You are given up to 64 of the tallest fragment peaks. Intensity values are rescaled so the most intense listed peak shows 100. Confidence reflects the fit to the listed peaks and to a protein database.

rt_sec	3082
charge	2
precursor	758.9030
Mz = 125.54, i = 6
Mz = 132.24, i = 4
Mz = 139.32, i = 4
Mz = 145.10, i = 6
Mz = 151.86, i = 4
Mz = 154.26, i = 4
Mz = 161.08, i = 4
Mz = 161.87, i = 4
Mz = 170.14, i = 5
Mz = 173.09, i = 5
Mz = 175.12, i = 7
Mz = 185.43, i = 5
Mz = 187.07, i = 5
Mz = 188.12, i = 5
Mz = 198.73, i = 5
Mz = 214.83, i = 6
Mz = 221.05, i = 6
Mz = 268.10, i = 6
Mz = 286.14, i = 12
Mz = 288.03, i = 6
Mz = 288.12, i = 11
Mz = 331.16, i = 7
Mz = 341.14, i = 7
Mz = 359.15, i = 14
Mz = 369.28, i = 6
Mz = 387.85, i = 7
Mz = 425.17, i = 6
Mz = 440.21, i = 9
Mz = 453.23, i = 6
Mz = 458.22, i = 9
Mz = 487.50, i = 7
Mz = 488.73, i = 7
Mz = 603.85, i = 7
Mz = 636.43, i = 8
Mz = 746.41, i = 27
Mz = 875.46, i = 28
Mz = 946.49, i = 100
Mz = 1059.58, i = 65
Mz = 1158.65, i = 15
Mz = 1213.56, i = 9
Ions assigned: 145.10 = a2, 173.09 = b2, 175.12 = y1, 187.07 = internal GE, 286.14 = internal GEV, 288.12 = internal TGE, 331.16 = a4, 341.14 = b4-H2O, 359.15 = b4, 440.21 = b5-H2O, 458.22 = b5, 746.41 = y7, 875.46 = y8, 946.49 = y9, 1059.58 = y10, 1158.65 = y11
Candidate peptides:
1. ATGEVIAEANTALTR	very strong
Modifications: none | Chemical formula: C63H109N19O24 | Mass error: +1.4 ppm | Bond coverage: 7 of 14 | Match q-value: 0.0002 | Protein: DNA-directed RNA polymerase subunit beta (rpoB, A0A2K8U4H5) | Protein positions: 311-325 | Protein's organism: Candidatus Thiodictyon | Measured neutral mass: 1515.791 Da | Order not shown by the fragments: A1-T2, G3-E4, A9-T14

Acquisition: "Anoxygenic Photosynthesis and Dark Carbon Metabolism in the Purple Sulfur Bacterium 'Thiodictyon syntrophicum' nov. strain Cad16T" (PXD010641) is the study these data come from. Sample: Candidatus Thiodictyon syntrophicum str. Cad16. Sample conditions: strain: Cad16T; genome: GCA_002813775.1; material: cells from in situ dialysis bag culture; medium: autotrophic Pfennig's medium II; setting: Lake Cadagno chemocline, in situ. Peptides were generated by digestion with trypsin. Acquired on Q Exactive with HCD.